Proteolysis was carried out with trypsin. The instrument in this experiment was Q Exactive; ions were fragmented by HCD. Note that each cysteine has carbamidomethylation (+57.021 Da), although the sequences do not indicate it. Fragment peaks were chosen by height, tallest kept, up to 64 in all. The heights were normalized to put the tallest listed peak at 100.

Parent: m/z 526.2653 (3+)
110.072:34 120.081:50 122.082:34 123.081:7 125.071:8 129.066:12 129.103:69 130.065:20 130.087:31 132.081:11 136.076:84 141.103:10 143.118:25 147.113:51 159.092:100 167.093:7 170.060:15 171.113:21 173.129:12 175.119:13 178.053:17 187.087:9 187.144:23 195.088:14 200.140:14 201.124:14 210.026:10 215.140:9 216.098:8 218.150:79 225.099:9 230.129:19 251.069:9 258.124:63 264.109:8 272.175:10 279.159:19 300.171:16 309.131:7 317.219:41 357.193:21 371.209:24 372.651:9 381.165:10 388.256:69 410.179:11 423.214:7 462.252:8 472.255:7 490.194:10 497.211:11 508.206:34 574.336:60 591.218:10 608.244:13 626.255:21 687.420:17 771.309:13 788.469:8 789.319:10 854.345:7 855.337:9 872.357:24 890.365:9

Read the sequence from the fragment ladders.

Neutral mass 1575.774 Da (precursor m/z 526.2653, 3+).

y series, reading in from the C-terminus, initial value water plus a proton (19.018):
y1 147.113: +128.095 = K
y2 218.150: +71.037 = A
y3 317.219: +99.069 = V
y4 388.256: +71.037 = A
y5 574.336: +186.080 = W
y6 687.420: +113.084 = L/I
y7 788.469: +101.049 = T
The gap from the last y ion to the whole peptide (MH+) is 788.31, which corresponds to a stretch of undetermined residues

b series, N-terminal end first, starting from the mass of a proton (1.007):
b2 216.098: +215.091 = a gap consistent with N + T, or Q + S
b4 410.179: +194.081 = a gap consistent with G + H
b5 497.211: +87.032 = S
b6 626.255: +129.044 = E
b7 789.319: +163.064 = Y
b8 890.365: +101.046 = T

These singly charged ions give only part of the sequence: (215.091 Da)(194.081 Da)SEYTLWAVAK. Mass does not tell L from I, so L stands for either.

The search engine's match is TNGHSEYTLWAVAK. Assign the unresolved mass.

215.091 Da is TN, whose residues add up to 215.091.
194.081 Da is GH, whose residues add up to 194.080.
Its calculated mass is 1575.768 Da, and the precursor gives 1575.774.

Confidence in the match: secure
Fragment matches:
110.072,immonium H
129.103,y1-H2O
130.087,y1-NH3
136.076,immonium Y
143.118,AV-CO internal
147.113,y1
159.092,immonium W
167.093,GH-CO internal
171.113,AV internal
187.144,TL-CO internal
195.088,GH internal
200.140,y2-H2O
201.124,y2-NH3
215.140,TL internal
216.098,b2
218.150,y2
225.099,HS internal
230.129,WA-CO internal
258.124,WA internal
272.175,LW-CO internal
279.159,y5-NH3(2+)
300.171,LW internal
309.131,NGH internal
317.219,y3
357.193,WAV internal
371.209,LWA internal
388.256,y4
410.179,b4
472.255,TLWA internal
497.211,b5
574.336,y5
608.244,b6-H2O
626.255,b6
687.420,y6
771.309,b7-H2O
788.469,y7
789.319,b7
872.357,b8-H2O
890.365,b8